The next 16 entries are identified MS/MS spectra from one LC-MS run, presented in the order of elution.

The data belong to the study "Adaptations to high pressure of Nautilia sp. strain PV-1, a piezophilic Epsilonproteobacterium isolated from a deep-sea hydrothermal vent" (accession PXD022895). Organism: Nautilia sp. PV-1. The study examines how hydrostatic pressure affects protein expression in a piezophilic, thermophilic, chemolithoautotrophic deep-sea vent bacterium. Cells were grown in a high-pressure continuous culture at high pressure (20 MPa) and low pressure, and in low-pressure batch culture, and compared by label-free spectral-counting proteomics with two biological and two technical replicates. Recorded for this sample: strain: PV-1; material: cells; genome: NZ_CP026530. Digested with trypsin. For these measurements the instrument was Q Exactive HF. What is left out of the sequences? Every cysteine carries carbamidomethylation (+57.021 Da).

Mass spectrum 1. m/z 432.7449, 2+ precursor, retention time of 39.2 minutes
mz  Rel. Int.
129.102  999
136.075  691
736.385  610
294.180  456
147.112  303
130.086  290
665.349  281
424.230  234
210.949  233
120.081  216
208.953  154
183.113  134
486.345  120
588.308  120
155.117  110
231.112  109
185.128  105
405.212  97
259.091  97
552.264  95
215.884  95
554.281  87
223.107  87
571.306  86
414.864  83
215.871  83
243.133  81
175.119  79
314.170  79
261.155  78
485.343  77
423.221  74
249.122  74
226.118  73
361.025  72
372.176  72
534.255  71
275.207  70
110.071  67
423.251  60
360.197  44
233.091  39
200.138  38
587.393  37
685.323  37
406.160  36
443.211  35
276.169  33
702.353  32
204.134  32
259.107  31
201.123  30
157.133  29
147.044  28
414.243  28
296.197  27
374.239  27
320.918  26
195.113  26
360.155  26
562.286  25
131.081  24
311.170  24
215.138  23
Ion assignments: imm. F (120.081), y1-H2O (129.102), y1-NH3 (130.086), y1 (147.112), int AL-CO (157.133), b2-NH3 (183.113), int AL (185.128), b2 (200.138), int LE-CO (215.138), int LE (243.133), int EE (259.091), y2-H2O (276.169), y2 (294.180), b3-NH3 (296.197), int ALE (314.170), int LEE (372.176), y3-H2O (405.212), int EEF (406.160), y3 (423.221), prec-NH3 2+ (424.230), int ALEE (443.211), y4-H2O (534.255), y4 (552.264), b5-NH3 (554.281), b5 (571.306), y5 (665.349), y6 (736.385)
Rank 1: KALEEFK
Assignment confidence: good
Lower-ranked matches: KAIEEFK, speculative
The I/L forms fit the peaks equally well.
Chemical formula: C40H65N9O12; Mass error: -0.0 ppm

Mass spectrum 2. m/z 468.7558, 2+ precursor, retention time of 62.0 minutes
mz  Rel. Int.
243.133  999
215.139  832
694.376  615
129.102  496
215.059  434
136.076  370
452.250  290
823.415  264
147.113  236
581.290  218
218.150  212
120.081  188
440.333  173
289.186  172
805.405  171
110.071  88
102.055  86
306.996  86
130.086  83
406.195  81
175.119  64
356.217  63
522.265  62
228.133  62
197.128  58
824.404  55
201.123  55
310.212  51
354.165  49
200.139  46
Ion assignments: imm. E (102.055), y1-H2O (129.102), y1-NH3 (130.086), imm. Y (136.076), y1 (147.113), y2-H2O (200.139), y2-NH3 (201.123), a2 (215.139), y2 (218.150), b2 (243.133), y3 (289.186), b3 (356.217), int IEY (406.195), y4 (452.250), y5 (581.290), y6 (694.376), y7-H2O (805.405), y7 (823.415)
Rank 1: IEIEYAAK
Assignment confidence: firm
Chemical formula: C43H69N9O14; Mass error: +0.7 ppm; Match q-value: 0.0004

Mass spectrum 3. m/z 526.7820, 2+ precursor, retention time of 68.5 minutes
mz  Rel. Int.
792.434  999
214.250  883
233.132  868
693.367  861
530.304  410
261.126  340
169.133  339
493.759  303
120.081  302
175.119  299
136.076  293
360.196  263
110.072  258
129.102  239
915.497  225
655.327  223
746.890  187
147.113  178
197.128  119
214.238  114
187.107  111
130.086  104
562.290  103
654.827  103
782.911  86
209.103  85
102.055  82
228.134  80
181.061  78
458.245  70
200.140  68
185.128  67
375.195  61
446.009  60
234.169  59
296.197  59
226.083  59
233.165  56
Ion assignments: imm. Y (136.076), y1 (175.119), b2-CH4SO (197.128), int LN-CO (200.140), int LN (228.134), a2 (233.132), b2 (261.126), b3-CH4SO (296.197), b3 (360.196), y5 (530.304), b6 (693.367), y7 (792.434)
Rank 1: M(ox)IVYGLNAR
Assignment confidence: firm
Chemical formula: C46H77N13O13S; Mass error: +0.9 ppm; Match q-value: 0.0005

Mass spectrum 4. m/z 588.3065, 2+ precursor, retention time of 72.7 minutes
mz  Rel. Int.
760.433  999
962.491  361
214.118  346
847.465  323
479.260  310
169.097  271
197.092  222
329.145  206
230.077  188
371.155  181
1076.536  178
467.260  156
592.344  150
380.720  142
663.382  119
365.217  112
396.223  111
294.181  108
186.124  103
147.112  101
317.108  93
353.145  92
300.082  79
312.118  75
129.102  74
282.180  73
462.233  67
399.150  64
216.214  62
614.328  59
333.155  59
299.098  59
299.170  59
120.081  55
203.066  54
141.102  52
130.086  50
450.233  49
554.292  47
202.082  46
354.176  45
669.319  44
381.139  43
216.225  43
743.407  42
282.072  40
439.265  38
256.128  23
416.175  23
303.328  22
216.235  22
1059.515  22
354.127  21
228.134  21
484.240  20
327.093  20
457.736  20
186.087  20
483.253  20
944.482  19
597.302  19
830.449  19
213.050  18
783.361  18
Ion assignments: imm. F (120.081), y1-H2O (129.102), y1-NH3 (130.086), int PA-CO (141.102), y1 (147.112), int PA (169.097), int NA (186.087), a2 (186.124), b2-NH3 (197.092), int ND-CO (202.082), int DS (203.066), b2 (214.118), int IN (228.134), int ND (230.077), int SPA (256.128), int PAI (282.180), y2 (294.181), int NDS-H2O (299.098), int AIN (299.170), b3-NH3 (312.118), int NDS (317.108), b3 (329.145), int NAF (333.155), y3 (365.217), int DSPA (371.155), y7 2+ (380.720), int PAIN (396.223), b4-NH3 (399.150), b4 (416.175), y4-NH3 (462.233), int PAINA (467.260), y4 (479.260), y5 (592.344), int PAINAF (614.328), y6 (663.382), y7-NH3 (743.407), y7 (760.433), y8 (847.465), y9-H2O (944.482), y9 (962.491), y10-NH3 (1059.515), y10 (1076.536)
Rank 1: VNDSPAINAFK
Assignment confidence: firm
Chemical formula: C52H82N14O17; Mass error: +0.2 ppm; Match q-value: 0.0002

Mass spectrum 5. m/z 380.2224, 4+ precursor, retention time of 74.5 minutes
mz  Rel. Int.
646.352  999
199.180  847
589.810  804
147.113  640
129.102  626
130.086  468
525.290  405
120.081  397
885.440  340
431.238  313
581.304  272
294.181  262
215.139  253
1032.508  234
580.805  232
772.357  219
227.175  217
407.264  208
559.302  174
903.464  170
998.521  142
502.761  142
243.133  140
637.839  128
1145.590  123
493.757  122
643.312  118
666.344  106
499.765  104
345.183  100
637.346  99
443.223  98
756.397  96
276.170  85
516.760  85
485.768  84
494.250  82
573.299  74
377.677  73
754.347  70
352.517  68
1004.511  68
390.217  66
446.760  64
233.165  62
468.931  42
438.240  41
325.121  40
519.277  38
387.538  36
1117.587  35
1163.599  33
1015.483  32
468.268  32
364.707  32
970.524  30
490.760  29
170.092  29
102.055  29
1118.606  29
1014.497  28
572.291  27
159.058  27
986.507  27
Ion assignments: imm. E (102.055), imm. F (120.081), y1-H2O (129.102), y1-NH3 (130.086), y1 (147.113), a2 (199.180), int LE-CO (215.139), b2 (227.175), int LE (243.133), y2-H2O (276.170), y2 (294.181), y3 (407.264), y10 3+ (431.238), y7 2+ (468.268), y11 3+ (468.931), y8 2+ (525.290), y9-H2O 2+ (580.805), y9-H2O 2+ isotope (581.304), y9 2+ (589.810), y10-H2O 2+ (637.346), y10-NH3 2+ (637.839), y10 2+ (646.352)
Rank 1: IILENKREDLFK
Assignment confidence: firm
Chemical formula: C69H116N18O20; Mass error: -0.5 ppm; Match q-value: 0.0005

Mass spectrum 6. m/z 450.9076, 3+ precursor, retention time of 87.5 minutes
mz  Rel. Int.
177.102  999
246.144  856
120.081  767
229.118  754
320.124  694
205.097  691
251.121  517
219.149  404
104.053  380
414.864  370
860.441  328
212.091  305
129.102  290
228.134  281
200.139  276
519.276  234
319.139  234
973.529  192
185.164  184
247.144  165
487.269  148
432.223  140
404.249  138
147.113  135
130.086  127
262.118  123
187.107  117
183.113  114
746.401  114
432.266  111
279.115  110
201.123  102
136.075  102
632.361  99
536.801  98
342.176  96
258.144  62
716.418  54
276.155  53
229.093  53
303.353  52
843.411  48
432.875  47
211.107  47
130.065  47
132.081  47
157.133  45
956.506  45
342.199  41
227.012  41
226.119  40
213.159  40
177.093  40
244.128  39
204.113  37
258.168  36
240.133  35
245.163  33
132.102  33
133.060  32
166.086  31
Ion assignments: imm. M (104.053), imm. F (120.081), y1-H2O (129.102), y1-NH3 (130.086), y1 (147.113), a2 (251.121), y2-H2O (258.144), y2 (276.155), b2 (279.115), int LNN (342.176), y3 (404.249), y8 2+ (487.269), y4 (519.276), y9 2+ (536.801), y5 (632.361), y6 (746.401), y7-NH3 (843.411), y7 (860.441), y8-NH3 (956.506), y8 (973.529)
Rank 1: MFVLNNIDKEK
Assignment confidence: firm
Chemical formula: C60H99N15O18S; Mass error: -0.3 ppm; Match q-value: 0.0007

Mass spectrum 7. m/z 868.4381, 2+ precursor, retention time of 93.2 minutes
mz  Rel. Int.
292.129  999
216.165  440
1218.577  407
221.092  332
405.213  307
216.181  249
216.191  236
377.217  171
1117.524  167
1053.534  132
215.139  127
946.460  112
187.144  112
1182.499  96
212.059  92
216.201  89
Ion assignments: int IT-CO (187.144), int IT (215.139), b2 (221.092), b3 (292.129), a4 (377.217), b4 (405.213), y9 (946.460), y12-CH4SO (1053.534), y12 (1117.524), y13 (1218.577)
Rank 1: GYAIITGGGPGIM(ox)EAANK
Assignment confidence: good
Chemical formula: C75H122N20O25S; Mass error: +0.3 ppm; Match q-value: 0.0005

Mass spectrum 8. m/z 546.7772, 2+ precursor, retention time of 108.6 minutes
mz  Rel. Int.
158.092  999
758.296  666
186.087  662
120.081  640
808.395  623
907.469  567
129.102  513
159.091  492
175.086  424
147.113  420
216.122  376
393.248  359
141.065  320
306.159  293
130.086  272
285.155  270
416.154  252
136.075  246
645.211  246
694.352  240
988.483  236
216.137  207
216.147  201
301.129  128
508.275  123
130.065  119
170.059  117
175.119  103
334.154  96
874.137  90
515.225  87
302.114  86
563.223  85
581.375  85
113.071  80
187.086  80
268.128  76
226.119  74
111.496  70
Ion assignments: imm. F (120.081), y1-H2O (129.102), y1-NH3 (130.086), y1 (147.113), a2 (158.092), imm. W (159.091), b2 (186.087), b3-NH3 (268.128), b3 (285.155), int NW (301.129), int WD (302.114), y3 (393.248), int NWD (416.154), y4 (508.275), int VNWD (515.225), int NWDF (563.223), y5 (694.352), y6 (808.395), y7 (907.469)
Rank 1: NAVNWDFVK
Assignment confidence: firm
Chemical formula: C51H73N13O14; Mass error: -0.1 ppm; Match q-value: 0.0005

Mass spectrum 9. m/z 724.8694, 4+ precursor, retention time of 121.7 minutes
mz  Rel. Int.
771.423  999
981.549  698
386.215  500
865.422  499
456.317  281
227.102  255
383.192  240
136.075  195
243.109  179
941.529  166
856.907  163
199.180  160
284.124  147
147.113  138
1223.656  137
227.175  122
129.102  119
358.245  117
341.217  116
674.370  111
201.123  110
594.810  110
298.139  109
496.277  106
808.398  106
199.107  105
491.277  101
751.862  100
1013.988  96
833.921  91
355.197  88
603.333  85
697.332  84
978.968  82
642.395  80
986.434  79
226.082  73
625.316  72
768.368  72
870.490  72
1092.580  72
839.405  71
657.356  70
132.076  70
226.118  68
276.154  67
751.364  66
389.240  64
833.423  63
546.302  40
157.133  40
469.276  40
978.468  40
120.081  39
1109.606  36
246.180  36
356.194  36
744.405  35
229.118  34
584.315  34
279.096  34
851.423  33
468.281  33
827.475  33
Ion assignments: y1-H2O (129.102), imm. Y (136.075), y1 (147.113), int PE-CO (199.107), a2 (201.123), int PQ (226.118), int PE (227.102), b2 (229.118), y2 (276.154), int PAD (284.124), int PEA (298.139), b4-CH4SO (383.192), y7 2+ (386.215), y3 (389.240), int PADVI (496.277), y11 2+ (584.315), y5 (603.333), int PADVIE (625.316), y6 (674.370), b6 (697.332), b13 2+ (751.862), b7 (768.368), y7 (771.423), b14 2+ (808.398), b8 (839.405), b15-NH3 2+ (856.907), b15 2+ (865.422), y8 (870.490), y9 (941.529), b17 2+ (978.468), b17 2+ isotope (978.968), b9 (986.434), b18 2+ (1013.988)
Rank 1: DIAM(ox)HIAAM(ox)KPQYLNPEAVPADVIEK
Assignment confidence: firm
Chemical formula: C128H206N32O40S2; Mass error: -0.9 ppm; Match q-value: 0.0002

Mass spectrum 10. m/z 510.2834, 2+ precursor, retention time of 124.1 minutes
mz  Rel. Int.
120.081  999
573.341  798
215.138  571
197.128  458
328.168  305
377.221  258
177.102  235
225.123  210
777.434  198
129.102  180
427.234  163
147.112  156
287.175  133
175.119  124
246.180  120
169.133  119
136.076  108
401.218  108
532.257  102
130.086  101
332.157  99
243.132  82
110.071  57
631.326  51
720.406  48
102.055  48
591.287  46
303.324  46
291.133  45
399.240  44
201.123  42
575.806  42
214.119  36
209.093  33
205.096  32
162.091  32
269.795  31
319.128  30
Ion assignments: a1 (102.055), imm. F (120.081), y1-H2O (129.102), y1-NH3 (130.086), y1 (147.112), int PV-CO (169.133), int GF-CO (177.102), int PV (197.128), int GF (205.096), a2 (215.138), b2-H2O (225.123), b2 (243.132), y2 (246.180), y5 2+ (287.175), int PVM (328.168), y3 (377.221), int GFPV (401.218), int PVMV (427.234), y5 (573.341), y6 (720.406), y7 (777.434)
Rank 1: ELGFPVMVK
Assignment confidence: firm
Chemical formula: C48H78N10O12S; Mass error: +0.1 ppm; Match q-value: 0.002

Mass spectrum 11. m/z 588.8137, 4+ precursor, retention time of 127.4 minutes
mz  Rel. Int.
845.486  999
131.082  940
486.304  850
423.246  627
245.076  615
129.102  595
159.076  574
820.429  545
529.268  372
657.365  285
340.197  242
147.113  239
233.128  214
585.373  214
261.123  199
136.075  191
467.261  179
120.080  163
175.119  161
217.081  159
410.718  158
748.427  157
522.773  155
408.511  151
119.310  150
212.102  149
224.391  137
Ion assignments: y1-H2O (129.102), a2 (131.082), imm. Y (136.075), y1 (147.113), b2 (159.076), b3-H2O (212.102), int PY-CO (233.128), int PY (261.123), int PNK (340.197), y7 2+ (423.246), y4 (486.304), y5 (585.373), y6 (748.427), y7 (845.486)
Rank 1: SAANSVIWHIGEEIPYVPNKK
Assignment confidence: good
Chemical formula: C108H166N28O31; Mass error: -0.7 ppm; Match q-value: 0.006

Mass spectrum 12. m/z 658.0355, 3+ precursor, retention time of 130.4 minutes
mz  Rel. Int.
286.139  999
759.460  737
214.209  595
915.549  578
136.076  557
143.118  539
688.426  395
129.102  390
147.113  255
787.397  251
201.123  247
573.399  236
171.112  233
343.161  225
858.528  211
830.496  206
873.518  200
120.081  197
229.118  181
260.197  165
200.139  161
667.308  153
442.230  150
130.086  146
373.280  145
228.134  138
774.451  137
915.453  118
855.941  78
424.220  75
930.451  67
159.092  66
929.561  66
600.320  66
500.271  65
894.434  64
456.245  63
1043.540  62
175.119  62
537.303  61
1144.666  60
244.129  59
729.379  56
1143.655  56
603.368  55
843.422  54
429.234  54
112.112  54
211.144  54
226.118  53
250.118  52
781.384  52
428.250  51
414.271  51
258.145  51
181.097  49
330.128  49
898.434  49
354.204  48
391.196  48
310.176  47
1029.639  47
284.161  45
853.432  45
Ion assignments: y1-H2O (129.102), y1-NH3 (130.086), y1 (147.113), y2 (260.197), y3 (373.280), y5 (603.368), b7 (729.379), y7 (830.496), b8 (843.422), y8 (929.561), b9 (930.451), b10 (1043.540)
Rank 1: KLAEESANSLVNIETIIK
Assignment confidence: good
Chemical formula: C86H150N22O30; Mass error: -2.1 ppm; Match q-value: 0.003

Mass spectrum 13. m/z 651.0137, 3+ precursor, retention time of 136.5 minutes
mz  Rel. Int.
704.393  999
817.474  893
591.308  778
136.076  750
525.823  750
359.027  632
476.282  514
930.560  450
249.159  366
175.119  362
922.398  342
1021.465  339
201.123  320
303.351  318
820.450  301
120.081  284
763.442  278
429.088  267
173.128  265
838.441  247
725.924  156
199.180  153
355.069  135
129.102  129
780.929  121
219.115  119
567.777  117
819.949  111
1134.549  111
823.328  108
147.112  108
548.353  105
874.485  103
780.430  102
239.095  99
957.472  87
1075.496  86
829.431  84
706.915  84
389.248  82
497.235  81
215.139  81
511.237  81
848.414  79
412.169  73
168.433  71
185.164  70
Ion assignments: int SI-CO (173.128), y1 (175.119), int SI (201.123), int IT (215.139), a2 (219.115), y3 (389.248), b7 2+ (412.169), y4 (476.282), b9 2+ (511.237), b10 2+ (567.777), y5 (591.308), y6 (704.393), y7 (817.474), b7 (823.328), b15-H2O 2+ (829.431), b15 2+ (838.441), b8 (922.398), y8 (930.560), b9-CH4SO (957.472), b9 (1021.465), b10 (1134.549)
Rank 1: M(ox)VEM(ox)GKDVVILLDSITR
Assignment confidence: firm
Chemical formula: C83H147N21O28S2; Mass error: +1.4 ppm; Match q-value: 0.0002

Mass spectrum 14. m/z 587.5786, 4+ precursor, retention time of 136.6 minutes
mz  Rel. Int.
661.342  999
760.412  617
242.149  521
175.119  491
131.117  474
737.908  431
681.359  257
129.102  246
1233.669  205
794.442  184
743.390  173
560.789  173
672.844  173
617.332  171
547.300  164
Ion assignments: y1 (175.119), b2 (242.149), y4 (547.300), y5 (661.342), b12-NH3 2+ (672.844), b12 2+ (681.359), b13 2+ (737.908), y6-NH3 (743.390), y6 (760.412), b14 2+ (794.442)
Rank 1: LQGVNINDKHIELIVNQMLR
Assignment confidence: good
Chemical formula: C102H175N31O30S; Mass error: +0.5 ppm; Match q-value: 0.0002

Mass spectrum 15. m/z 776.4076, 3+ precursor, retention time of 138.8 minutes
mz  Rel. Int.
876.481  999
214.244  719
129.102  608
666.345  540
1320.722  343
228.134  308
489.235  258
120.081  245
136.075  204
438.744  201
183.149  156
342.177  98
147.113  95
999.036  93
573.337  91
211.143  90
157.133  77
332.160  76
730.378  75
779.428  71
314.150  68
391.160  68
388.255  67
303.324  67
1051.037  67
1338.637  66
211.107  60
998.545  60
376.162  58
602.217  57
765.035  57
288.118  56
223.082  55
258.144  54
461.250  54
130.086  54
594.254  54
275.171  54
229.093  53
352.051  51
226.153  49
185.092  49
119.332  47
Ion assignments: imm. F (120.081), y1-H2O (129.102), y1-NH3 (130.086), imm. Y (136.075), y1 (147.113), int IP-CO (183.149), int PS (185.092), b2-NH3 (211.107), int IP (211.143), int KP (226.153), b2 (228.134), int NN (229.093), y2-NH3 (258.144), y2 (275.171), int PSF-H2O (314.150), int PSF (332.160), b3 (342.177), int NNF (376.162), y3 (388.255), int FQD (391.160), y7 2+ (438.744), int PIYD (489.235), y5 (666.345), int PIYDLQ (730.378), y6 (779.428), y7 (876.481), y11 (1320.722), b11 (1338.637)
Rank 1: INNFQDFKPSFIPIYDLQK
Assignment confidence: firm
Chemical formula: C111H163N25O30; Mass error: +0.5 ppm; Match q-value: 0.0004

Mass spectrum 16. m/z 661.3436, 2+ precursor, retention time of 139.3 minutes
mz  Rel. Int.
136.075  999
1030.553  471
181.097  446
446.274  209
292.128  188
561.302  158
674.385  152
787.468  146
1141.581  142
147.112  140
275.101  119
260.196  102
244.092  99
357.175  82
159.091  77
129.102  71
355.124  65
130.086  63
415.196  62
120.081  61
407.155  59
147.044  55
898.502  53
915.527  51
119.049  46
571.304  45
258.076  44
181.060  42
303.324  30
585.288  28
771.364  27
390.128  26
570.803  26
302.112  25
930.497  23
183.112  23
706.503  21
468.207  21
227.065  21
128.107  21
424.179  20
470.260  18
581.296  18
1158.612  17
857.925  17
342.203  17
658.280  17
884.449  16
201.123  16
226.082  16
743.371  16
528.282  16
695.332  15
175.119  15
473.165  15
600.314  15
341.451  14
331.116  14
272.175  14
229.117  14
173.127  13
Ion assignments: y1-H2O (129.102), y1-NH3 (130.086), imm. Y (136.075), y1 (147.112), imm. W (159.091), int LD-CO (201.123), int LD (229.117), int QD (244.092), y2 (260.196), b2-NH3 (275.101), b2 (292.128), int DW (302.112), int LLD (342.203), int DQL (357.175), b3-NH3 (390.128), b3 (407.155), int LDW (415.196), y3 (446.274), int DQLL (470.260), int LLDW (528.282), y4 (561.302), y9-H2O 2+ (570.803), y5 (674.385), b6-H2O (743.371), y6 (787.468), y7-NH3 (898.502), y7 (915.527), y8 (1030.553), y9-NH3 (1141.581), y9 (1158.612)
Rank 1: YQDQLLDWLK
Assignment confidence: firm
Chemical formula: C62H92N14O18; Mass error: +0.9 ppm; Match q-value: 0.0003